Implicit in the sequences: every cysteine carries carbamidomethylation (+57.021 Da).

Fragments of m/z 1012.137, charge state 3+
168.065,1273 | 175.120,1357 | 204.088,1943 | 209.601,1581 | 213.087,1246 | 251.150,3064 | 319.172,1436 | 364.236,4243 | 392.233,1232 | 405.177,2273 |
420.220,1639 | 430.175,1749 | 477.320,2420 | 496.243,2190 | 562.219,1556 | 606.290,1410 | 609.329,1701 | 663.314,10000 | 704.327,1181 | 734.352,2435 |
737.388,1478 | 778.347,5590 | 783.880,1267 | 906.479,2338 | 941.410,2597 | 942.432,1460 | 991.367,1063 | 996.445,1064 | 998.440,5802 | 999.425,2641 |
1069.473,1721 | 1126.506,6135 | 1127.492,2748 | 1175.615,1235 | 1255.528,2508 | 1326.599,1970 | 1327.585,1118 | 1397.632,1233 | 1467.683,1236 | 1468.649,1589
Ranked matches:
#1 IHLLPSMNPDGYEVAAAEGAGYN[Deamidated]GWTSGR, probability 0.99
Elemental formula: C133H196N36O44S | Share of listed intensity explained: 69% | Protein: Carboxypeptidase Z (CPZ, Q66K79) | Position in protein: 285-313 | Neutral mass: 3033.389 Da | Residues whose order the peaks leave open: I1-H2, P5-N8, P9-E13, S27-G28
Annotated peaks:
175.120 → y1
213.087 → internal PD
251.150 → b2
319.172 → y3
364.236 → b3
420.220 → y4
430.175 → internal PSMN
477.320 → b4
606.290 → y5
663.314 → y6
734.352 → b13++
778.347 → y7
783.880 → b14++
906.479 → b8
941.410 → y8
998.440 → y9
1069.473 → y10
1126.506 → y11
1255.528 → y12
1327.585 → y26-NH3++
1397.632 → y14
1467.683 → b13
1468.649 → y15

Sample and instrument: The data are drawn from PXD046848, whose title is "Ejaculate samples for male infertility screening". Organism of origin: Homo sapiens. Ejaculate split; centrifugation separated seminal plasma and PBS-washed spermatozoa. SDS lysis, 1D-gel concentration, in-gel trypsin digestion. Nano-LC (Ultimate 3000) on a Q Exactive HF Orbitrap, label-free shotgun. Conditions of this sample: material: seminal plasma; clinical group: healthy normozoospermic fertile. Proteolysis: trypsin. MS used: Q Exactive HF.